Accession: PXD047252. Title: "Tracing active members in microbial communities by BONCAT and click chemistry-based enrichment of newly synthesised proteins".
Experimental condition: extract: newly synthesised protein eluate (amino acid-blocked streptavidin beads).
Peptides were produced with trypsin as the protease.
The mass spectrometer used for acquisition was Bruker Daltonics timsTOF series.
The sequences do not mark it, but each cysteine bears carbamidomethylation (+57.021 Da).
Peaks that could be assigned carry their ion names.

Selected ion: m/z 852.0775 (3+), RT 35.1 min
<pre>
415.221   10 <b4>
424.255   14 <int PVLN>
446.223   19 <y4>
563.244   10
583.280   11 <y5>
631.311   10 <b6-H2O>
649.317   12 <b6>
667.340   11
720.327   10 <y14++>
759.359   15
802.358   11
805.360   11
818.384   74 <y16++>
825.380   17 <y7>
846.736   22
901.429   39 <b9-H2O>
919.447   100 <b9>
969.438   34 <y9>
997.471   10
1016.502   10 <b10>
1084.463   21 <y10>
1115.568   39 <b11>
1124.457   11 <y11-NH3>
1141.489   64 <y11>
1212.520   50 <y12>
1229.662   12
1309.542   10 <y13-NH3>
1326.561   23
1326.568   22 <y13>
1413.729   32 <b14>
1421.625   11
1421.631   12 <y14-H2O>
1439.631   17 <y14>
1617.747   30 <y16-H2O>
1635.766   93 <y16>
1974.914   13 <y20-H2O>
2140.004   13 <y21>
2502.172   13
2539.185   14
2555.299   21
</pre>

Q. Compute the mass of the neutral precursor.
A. 2553.211 Da = 3 × (m/z − 1.00728).

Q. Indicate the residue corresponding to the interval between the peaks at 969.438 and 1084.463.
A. Observed 115.025, residue mass 115.027, matched to aspartate (D).

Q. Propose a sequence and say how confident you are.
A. {"LATEFSGNVPVLNAGDGSNQHPTQT": "high"}

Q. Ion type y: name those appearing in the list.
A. y4, y5, y7, y9, y10, y11, y12, y13, y14, y16 and y21.